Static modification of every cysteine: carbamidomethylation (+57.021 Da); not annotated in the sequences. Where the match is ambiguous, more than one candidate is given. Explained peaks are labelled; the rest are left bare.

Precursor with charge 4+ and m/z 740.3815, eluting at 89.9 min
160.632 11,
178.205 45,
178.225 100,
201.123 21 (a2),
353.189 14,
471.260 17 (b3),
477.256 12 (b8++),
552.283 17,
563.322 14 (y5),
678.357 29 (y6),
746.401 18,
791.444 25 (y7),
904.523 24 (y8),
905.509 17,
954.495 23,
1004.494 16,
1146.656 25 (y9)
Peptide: DLK[GG]PSNLAVNEDCELK[GG]ILDFGLAR
Certainty: 35%
Observed mass: 2957.497 Da

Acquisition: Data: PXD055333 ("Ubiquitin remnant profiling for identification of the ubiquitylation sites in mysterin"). The sample was taken from Homo sapiens. Recorded for this sample: strain: HEK293T; material: cells; genotype: mysterin RING finger and ATPase mutant (H4014N/K2426A/K2775A) overexpression; extract: K-ε-GG ubiquitin remnant peptide enrichment. Digestion enzyme: trypsin. Instrument = Orbitrap Fusion Lumos; fragmentation = HCD.